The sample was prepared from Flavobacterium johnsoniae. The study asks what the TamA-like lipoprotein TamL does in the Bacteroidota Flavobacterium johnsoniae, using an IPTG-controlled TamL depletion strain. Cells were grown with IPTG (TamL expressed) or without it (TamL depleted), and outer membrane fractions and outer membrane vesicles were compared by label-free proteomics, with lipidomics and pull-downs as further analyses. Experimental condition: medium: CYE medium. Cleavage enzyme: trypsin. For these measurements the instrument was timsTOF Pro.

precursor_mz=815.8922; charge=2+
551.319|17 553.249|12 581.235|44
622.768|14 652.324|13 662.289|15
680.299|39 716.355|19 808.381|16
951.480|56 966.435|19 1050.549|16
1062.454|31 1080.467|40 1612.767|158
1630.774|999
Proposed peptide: EAGADHVGLDDYLQK
How sure: uncertain, 60%
Competing matches: none in contention
Fragment assignments: 551.32 [y4]; 581.24 [b6]; 662.29 [b7-H2O]; 680.30 [b7]; 951.48 [y8]; 1050.55 [y9]; 1062.45 [b11-H2O]; 1080.47 [b11]; 1630.77 [p]